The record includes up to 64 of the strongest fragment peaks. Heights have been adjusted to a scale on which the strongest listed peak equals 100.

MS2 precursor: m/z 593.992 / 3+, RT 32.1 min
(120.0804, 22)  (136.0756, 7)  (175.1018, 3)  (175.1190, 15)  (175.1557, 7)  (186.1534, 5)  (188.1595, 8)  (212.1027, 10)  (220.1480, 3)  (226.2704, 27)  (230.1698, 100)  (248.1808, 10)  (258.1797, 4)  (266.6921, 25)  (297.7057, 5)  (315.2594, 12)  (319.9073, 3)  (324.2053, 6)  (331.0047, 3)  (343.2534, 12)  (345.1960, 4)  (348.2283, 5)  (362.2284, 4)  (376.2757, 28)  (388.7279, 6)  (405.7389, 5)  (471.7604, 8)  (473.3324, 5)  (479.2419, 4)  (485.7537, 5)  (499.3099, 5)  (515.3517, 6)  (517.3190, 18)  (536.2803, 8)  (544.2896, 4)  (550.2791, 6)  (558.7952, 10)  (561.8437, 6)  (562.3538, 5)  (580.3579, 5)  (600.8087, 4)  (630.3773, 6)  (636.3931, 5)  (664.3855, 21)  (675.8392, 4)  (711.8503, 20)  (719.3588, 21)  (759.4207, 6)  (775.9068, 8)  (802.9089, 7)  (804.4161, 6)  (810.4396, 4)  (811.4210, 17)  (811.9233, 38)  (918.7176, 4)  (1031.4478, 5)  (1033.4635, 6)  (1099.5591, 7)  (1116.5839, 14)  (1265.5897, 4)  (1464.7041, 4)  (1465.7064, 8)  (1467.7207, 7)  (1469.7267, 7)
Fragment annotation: 376.2757 = y1 +K(+229.16); 266.6921 = y2++ +R; 324.2053 = y3++ +D; 388.7279 = y4++ +E; 1116.5839 = y7 +PNE; 558.7952 = y7++; 675.8392 = y9++ +SF; 719.3588 = y10++ +S; 343.2534 = b1 +(+229.16)-I; 517.3190 = b3 +SS; 664.3855 = b4 +F; 515.3517 = y2-NH3; 258.1797 = y2-NH3++; 630.3773 = y3-NH3; 759.4207 = y4-NH3; 1099.5591 = y7-NH3; 550.2791 = y7-NH3++; 499.3099 = b3-H2O; 315.2594 = a1; 636.3931 = a4; 120.0804 = immonium F; 230.1698 = cleaved tag
Leading candidate: (+229.16)-ISSFPNEEDRK(+229.16) (0.99)
Theoretical neutral mass: 1778.9569 Da | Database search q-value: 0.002 | Source protein: DNA polymerase kappa (POLK, Q9UBT6) | Protein's organism: Homo sapiens | Residues the ladder does not order: P5-E7

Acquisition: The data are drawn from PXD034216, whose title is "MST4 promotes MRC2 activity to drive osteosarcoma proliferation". The sample was obtained from Homo sapiens. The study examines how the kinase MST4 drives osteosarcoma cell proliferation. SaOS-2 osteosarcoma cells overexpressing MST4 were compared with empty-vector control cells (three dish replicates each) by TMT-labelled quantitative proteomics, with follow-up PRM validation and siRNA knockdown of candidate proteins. Experimental condition: strain: SaOS-2; material: osteosarcoma cells; tmt mix: MST4 overexpression and empty vector control, three replicates each. The sample was digested using trypsin. MS/MS on Orbitrap Fusion, fragmentation by HCD.